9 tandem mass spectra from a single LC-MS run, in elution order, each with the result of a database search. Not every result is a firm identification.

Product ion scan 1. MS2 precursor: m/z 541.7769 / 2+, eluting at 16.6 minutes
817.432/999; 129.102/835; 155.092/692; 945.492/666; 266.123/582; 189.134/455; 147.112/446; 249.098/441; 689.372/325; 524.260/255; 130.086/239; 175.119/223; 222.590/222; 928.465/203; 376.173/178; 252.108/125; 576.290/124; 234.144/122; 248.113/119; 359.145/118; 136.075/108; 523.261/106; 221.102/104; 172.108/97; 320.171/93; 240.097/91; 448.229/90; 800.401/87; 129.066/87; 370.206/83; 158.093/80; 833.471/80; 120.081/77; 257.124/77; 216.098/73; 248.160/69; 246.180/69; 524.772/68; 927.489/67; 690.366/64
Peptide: HQQLQQMR[Methyl]
Match confidence: 90%
Protein's organism: Mus musculus
Order not fixed by the main ion series: none
Fragment assignments: y1-NH3 at 172.11; y1 at 189.13; b2-H2O at 248.11; b2-NH3 at 249.10; int. QQ at 257.12; b2 at 266.12; y2 at 320.17; int. QQL at 370.21; b3-H2O at 376.17; y3 at 448.23; y4 at 576.29; y5 at 689.37; y6-NH3 at 800.40; y6 at 817.43; y7-NH3 at 928.47; y7 at 945.49

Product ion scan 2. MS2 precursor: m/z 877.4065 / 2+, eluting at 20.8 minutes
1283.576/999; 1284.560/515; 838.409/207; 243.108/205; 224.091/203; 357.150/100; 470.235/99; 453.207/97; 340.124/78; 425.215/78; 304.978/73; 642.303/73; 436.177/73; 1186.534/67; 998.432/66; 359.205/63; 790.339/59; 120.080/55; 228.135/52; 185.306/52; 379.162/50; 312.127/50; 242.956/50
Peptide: GGQNLPTSC[Carbamidomethyl]PASHSSPR selected as M+1
Match confidence: 90%
Protein's organism: Mus musculus
Order not fixed by the main ion series: G1-Q3, T7-S8, P10-S14, S15-R17
Fragment assignments: int. NL at 228.14; b3 at 243.11; int. SHS at 312.13; b4-NH3 at 340.12; b4 at 357.15; y3 at 359.21; b5-NH3 at 453.21; b5 at 470.24; y12 2+ at 642.30; y8 at 838.41; y9 at 998.43; y11 at 1186.53; y12 at 1283.58

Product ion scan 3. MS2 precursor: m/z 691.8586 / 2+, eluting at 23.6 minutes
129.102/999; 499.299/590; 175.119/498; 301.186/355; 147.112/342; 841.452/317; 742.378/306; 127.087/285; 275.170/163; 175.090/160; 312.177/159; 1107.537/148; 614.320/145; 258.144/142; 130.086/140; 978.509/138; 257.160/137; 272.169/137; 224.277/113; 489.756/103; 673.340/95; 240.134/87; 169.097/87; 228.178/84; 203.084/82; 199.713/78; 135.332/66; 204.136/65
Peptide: FKEHVQN[Deamidated]NLPR
Match confidence: 90%
Other contenders: FKEHVQNN[Deamidated]LPR, probability 5%
The site of the modification is ambiguous.
Protein's organism: Mus musculus
Order not fixed by the main ion series: F1-K2, N8-L9
Fragment assignments, assuming the first: y1 at 175.12; y2 at 272.17; y8 2+ at 489.76; y4 at 499.30; y5 at 614.32; y6 at 742.38; y7 at 841.45; y8 at 978.51; y9 at 1107.54

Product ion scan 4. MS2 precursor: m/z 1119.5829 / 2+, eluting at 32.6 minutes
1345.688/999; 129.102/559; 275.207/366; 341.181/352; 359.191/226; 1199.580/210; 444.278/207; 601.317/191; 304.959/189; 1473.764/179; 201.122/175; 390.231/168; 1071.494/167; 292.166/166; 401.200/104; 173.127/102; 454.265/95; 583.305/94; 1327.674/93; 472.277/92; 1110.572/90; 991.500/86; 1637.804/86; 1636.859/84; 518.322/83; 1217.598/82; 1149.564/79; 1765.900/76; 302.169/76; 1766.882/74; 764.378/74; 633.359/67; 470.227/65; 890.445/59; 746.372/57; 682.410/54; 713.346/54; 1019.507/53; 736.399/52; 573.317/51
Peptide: SLTGIEYKPVSATGAEDKDKK selected as M+1
Match confidence: 99%
Protein's organism: Mus musculus
Order not fixed by the main ion series: S1-L2, P9-V10, S11-A12, G14-E16
Fragment assignments: y1-H2O at 129.10; a2 at 173.13; b2 at 201.12; y2 at 275.21; int. YK at 292.17; b3 at 302.17; b4-H2O at 341.18; b4 at 359.19; y3 at 390.23; int. TGIE at 401.20; a5 at 444.28; b5-H2O at 454.27; b5 at 472.28; y4 at 518.32; a6 at 573.32; b6-H2O at 583.31; b6 at 601.32; y5 at 633.36; b7-H2O at 746.37; b7 at 764.38; y8 at 890.45; y9 at 991.50; parent-NH3 2+ at 1110.57; y11 at 1149.56; y13-H2O at 1327.67; y13 at 1345.69; y14 at 1473.76; y15 at 1636.86; y16 at 1765.90

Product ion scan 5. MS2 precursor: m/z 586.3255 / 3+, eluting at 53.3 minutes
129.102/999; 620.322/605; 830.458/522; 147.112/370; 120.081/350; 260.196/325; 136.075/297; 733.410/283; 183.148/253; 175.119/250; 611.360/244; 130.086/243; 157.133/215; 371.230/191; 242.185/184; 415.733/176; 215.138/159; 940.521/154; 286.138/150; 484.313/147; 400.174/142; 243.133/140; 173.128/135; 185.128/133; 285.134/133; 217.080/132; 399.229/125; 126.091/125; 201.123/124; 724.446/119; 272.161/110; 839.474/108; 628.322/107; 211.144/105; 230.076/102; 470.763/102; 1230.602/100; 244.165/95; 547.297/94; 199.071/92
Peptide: LKEIIN[Deamidated]NTPLGSSELK
Match confidence: 45%
Other contenders: LKEIINN[Deamidated]TPLGSSELK, probability 40%
Protein's organism: Mus musculus
Fragment assignments, assuming the first: y1-H2O at 129.10; y1-NH3 at 130.09; y1 at 147.11; b2 at 242.19; y2 at 260.20; b3 at 371.23; y8 2+ at 415.73; b4 at 484.31; y6 at 620.32; y12-H2O 2+ at 628.32; y7 at 733.41; y8 at 830.46

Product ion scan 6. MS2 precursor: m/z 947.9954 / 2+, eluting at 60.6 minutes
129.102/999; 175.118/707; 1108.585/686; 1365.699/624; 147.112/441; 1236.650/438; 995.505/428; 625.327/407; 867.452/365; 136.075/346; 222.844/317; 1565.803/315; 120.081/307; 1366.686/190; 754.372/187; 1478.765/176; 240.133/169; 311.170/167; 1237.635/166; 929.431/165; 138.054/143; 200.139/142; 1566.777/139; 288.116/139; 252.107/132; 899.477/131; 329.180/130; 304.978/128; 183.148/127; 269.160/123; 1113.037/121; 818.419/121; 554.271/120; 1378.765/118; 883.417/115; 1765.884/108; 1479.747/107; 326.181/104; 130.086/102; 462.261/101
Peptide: KAESLEQLQLEYTSVR selected as M+1
Match confidence: 99%
Protein's organism: Mus musculus
Order not fixed by the main ion series: T13-V15
Fragment assignments: immonium Y at 136.08; y1 at 175.12; b2 at 200.14; int. AES at 288.12; b3-H2O at 311.17; b3 at 329.18; y4 at 462.26; y5 at 625.33; y6 at 754.37; y7 at 867.45; b8 at 899.48; y8 at 995.51; y9 at 1108.59; y10 at 1236.65; y11 at 1365.70; y12 at 1478.77; y13 at 1565.80; y15 at 1765.88

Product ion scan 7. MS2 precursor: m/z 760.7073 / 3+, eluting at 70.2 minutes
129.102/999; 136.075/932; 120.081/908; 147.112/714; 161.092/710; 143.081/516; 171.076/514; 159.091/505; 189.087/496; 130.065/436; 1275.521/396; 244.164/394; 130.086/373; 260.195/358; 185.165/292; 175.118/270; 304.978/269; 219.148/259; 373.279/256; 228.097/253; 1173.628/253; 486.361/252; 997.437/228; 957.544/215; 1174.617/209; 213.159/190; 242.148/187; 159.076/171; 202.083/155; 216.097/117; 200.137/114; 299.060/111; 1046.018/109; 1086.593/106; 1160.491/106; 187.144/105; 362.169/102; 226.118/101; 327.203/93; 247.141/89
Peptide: STGGSGSGSKNWSEDDLQLLIK selected as M+1
Match confidence: 90%
Protein's organism: Mus musculus
Order not fixed by the main ion series: S1-T2, G3-W12, D15-Q18
Fragment assignments: y1-H2O at 129.10; y1-NH3 at 130.09; y1 at 147.11; int. TG at 159.08; immonium W at 159.09; a2 at 161.09; b2-H2O at 171.08; y3 2+ at 187.14; b2 at 189.09; int. GGS at 202.08; int. TGG at 216.10; b3-H2O at 228.10; int. LQ at 242.15; y2 at 260.20; y3 at 373.28; y4 at 486.36; y8 at 957.54; y20 2+ at 1046.02; y9 at 1086.59; y10 at 1173.63

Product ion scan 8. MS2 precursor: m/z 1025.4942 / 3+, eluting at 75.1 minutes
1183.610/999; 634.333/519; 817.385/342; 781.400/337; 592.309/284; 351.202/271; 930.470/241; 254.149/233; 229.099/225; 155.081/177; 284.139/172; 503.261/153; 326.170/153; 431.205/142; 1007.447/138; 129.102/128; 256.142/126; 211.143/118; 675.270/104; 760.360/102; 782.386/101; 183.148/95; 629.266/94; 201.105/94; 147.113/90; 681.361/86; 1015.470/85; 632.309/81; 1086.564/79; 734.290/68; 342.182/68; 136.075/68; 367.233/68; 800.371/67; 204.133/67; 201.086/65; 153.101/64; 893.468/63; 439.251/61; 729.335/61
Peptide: AEATQDLASGASASSADPM[Oxidation]IPGVLGGAEGPMAK selected as M+1
Match confidence: 85%
Order not fixed by the main ion series: A1-E2, A3-L7, S9-A11, S12-I20, G22-V23, G26-A27, G29-A32
Fragment assignments: y1-H2O at 129.10; y1 at 147.11; int. PG at 155.08; int. IP-CO at 183.15; b2 at 201.09; int. PM-CO at 201.11; int. IP at 211.14; int. PM at 229.10; int. PGV at 254.15; int. IPGV at 367.23; y5 at 503.26; y13 2+ at 592.31; y6 at 632.31; b7 at 729.34; y8 at 760.36; b8 at 800.37; y9 at 817.39; y10 at 930.47; b11 at 1015.47; y12 at 1086.56; y13 at 1183.61

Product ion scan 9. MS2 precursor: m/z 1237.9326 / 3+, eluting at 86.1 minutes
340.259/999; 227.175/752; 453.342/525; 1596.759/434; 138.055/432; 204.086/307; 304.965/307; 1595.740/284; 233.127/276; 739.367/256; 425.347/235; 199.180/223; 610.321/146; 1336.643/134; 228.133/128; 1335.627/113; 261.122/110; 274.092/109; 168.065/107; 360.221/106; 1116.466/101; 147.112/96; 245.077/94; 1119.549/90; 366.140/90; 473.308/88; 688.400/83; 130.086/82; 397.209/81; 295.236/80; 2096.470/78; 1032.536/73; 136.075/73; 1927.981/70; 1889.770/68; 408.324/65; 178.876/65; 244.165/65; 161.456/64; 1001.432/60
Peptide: ILLLLPGLENVEMMDESSEPYSESTENSQLNVK selected as M+3
Match confidence: 90%
Protein's organism: Mus musculus
Order not fixed by the main ion series: L5-E19, P20-Y21, S22-E23, T25-N27, S28-Q29, N31-V32
Fragment assignments: y1-NH3 at 130.09; immonium Y at 136.08; y1 at 147.11; a2 at 199.18; b2 at 227.18; int. LN at 228.13; int. PY-CO at 233.13; int. DE at 245.08; int. PY at 261.12; b3 at 340.26; y3 at 360.22; int. PGLE at 397.21; a4 at 425.35; b4 at 453.34; y4 at 473.31; int. PGLENV at 610.32; y6 at 688.40; y9 at 1032.54; y10 at 1119.55; y12 at 1335.63; y14 at 1595.74

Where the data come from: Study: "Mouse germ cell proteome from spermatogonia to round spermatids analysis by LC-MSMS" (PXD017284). This sample is of Mus musculus origin. Conditions of this sample: material: male germ cells; fraction: fraction 2. The proteins were cleaved with trypsin. The instrument in this experiment was Q Exactive HF; ions were fragmented by HCD.